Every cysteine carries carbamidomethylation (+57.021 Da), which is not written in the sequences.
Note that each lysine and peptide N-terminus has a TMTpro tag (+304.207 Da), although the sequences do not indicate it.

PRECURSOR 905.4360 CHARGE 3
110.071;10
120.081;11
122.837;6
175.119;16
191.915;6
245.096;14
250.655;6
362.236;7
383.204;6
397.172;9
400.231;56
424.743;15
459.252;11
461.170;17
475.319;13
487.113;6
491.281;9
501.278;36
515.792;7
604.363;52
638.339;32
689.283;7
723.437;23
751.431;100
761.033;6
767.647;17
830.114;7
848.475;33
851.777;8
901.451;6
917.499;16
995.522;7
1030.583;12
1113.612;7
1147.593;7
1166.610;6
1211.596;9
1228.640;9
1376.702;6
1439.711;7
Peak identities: {"175.12": "y(1)+", "400.23": "y(3)+", "501.28": "y(4)+", "638.34": "y(5)+", "424.74": "y(7)++", "362.24": "b(1)+", "475.32": "b(2)+", "604.36": "b(3)+", "751.43": "b(4)+", "995.52": "b(6)+", "1211.60": "b(8)+", "1439.71": "b(10)+", "383.20": "y(3)-NH3+", "917.50": "y(8)-H3PO4+", "459.25": "y(8)-H3PO4++", "1030.58": "y(9)-H3PO4+", "515.79": "y(9)-H3PO4++", "1147.59": "b(8)-CH4SO+", "723.44": "a(4)+", "245.10": "int. PM[+15.9949]", "461.17": "int. PM[+15.9949]TD", "689.28": "int. PM[+15.9949]TDLD", "110.07": "imm H", "120.08": "imm F"}
Peptide: GLEFPM[+15.9949]TDLDM[+15.9949]LS[+79.9663]PIHTPQR
Conf.: 0.99
Elemental formula: C109[13C]7H186N27[15N]2O39PS2
Mass error: +1.6 ppm
Share of listed intensity explained: 77%
Backbone bonds with an ion: 12 of 19
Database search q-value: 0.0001
Protein: Target of Myb1 membrane trafficking protein (Tom1, O88746)
Taxon: Mus musculus

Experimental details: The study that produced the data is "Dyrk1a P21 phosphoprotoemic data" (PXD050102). The sample was prepared from Mus musculus. The proteins had been digested by trypsin. The mass spectrometer used was Orbitrap Fusion, with HCD as the fragmentation method.